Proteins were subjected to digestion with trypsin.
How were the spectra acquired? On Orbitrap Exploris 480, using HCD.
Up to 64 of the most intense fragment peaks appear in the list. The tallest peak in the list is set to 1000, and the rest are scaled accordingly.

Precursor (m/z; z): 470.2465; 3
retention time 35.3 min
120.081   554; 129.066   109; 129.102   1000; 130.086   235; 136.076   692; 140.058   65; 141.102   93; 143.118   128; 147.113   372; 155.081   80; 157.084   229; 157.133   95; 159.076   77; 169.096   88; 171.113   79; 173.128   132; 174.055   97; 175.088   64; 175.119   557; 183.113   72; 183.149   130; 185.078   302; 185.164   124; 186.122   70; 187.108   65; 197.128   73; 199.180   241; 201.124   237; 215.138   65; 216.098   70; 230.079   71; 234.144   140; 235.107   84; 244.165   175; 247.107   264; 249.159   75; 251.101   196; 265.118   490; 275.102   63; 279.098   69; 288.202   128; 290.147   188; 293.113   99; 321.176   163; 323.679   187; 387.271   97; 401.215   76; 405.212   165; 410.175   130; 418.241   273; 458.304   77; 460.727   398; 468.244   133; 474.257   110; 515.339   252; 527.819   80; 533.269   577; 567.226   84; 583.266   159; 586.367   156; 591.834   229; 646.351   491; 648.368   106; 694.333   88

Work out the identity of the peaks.
175.119,y1
288.202,y2
387.271,y3
458.304,y4
515.339,y5
586.367,y6
410.175,b3
694.333,b6
247.107,b2-CH4SO
136.076,Imm-Y

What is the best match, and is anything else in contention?
1. YM[Oxidation]VVQGEAGAVIR (99%)